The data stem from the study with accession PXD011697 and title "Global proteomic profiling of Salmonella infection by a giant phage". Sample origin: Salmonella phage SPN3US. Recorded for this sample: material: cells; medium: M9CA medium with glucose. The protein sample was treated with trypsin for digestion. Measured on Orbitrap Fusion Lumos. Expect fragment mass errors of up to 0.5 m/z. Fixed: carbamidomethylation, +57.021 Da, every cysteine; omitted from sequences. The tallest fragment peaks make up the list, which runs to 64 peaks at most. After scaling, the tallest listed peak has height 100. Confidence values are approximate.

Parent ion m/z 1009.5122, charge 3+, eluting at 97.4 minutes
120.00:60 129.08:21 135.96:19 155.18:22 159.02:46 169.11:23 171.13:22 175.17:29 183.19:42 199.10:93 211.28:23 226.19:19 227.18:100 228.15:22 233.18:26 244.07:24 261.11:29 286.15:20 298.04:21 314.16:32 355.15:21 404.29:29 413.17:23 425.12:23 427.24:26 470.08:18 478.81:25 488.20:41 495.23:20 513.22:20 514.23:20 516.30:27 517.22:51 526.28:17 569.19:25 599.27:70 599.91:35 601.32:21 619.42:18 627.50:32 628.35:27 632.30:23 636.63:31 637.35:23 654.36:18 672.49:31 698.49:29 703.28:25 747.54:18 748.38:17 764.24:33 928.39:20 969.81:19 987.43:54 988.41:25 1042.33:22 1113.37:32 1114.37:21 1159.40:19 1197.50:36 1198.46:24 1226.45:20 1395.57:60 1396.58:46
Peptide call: QNESADNSQGQLFIVPTPIGNLADITQR
Conf.: 90%
PTMs: none
Elemental formula: C129H208N38O46
Monoisotopic mass: 3025.5105 Da
Mass error: +1.4 ppm
Intensity explained: 32%
Bond coverage: 10 of 27
Neutral mass: 3025.515 Da
Residues the ladder does not order: Q1-G10, L12-V15, P16-T17, P18-I19, G20-L22, T26-Q27
Interpreted peaks:
120.00 60 immonium F
129.08 21 unassigned
135.96 19 unassigned
155.18 22 unassigned
159.02 46 unassigned
169.11 23 unassigned
171.13 22 unassigned
175.17 29 y1
183.19 42 unassigned
199.10 93 unassigned
211.28 23 unassigned
226.19 19 unassigned
227.18 100 unassigned
228.15 22 unassigned
233.18 26 unassigned
244.07 24 unassigned
261.11 29 unassigned
286.15 20 y2-NH3
298.04 21 unassigned
314.16 32 unassigned
355.15 21 unassigned
404.29 29 y3
413.17 23 unassigned
425.12 23 unassigned
427.24 26 unassigned
470.08 18 unassigned
478.81 25 unassigned
488.20 41 unassigned
495.23 20 unassigned
513.22 20 unassigned
514.23 20 unassigned
516.30 27 b10²⁺
517.22 51 y4
526.28 17 unassigned
569.19 25 unassigned
599.27 70 y11²⁺
599.91 35 unassigned
601.32 21 unassigned
619.42 18 unassigned
627.50 32 unassigned
628.35 27 unassigned
632.30 23 y5
636.63 31 unassigned
637.35 23 unassigned
654.36 18 unassigned
672.49 31 unassigned
698.49 29 y13²⁺
703.28 25 y6
747.54 18 unassigned
748.38 17 unassigned
764.24 33 unassigned
928.39 20 unassigned
969.81 19 unassigned
987.43 54 y9
988.41 25 y9 13C
1042.33 22 unassigned
1113.37 32 unassigned
1114.37 21 unassigned
1159.40 19 b11
1197.50 36 y11
1198.46 24 y11 13C
1226.45 20 unassigned
1395.57 60 y13
1396.58 46 y13 13C